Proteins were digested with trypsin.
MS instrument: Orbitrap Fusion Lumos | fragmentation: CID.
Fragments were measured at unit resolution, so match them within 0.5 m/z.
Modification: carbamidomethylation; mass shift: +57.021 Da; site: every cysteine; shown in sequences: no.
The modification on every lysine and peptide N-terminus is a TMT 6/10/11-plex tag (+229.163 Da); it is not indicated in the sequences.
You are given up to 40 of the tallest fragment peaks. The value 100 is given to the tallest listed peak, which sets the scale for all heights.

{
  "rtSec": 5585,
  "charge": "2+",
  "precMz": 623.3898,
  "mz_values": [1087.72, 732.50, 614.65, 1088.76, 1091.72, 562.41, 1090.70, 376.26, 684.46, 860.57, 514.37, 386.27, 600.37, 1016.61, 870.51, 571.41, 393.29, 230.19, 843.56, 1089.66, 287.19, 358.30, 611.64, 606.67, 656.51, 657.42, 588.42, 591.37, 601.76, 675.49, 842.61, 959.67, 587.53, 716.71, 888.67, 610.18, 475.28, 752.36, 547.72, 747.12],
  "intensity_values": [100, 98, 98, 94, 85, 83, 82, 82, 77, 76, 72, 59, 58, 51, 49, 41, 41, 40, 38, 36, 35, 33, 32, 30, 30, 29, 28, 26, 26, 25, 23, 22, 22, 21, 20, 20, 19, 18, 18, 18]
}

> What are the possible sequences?
* GVQGLWK | 99%

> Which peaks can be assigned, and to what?
376.26: y1 +K | 562.41: y2 +W | 675.49: y3 +L | 732.50: y4 +G | 860.57: y5 +Q | 959.67: y6 +V | 287.19: b1 +G | 386.27: b2 +V | 514.37: b3 +Q | 571.41: b4 +G | 684.46: b5 +L | 870.51: b6 +W | 358.30: a2 | 656.51: a5 | 842.61: a6 or y5-H2O | 614.65: p-H2O^2+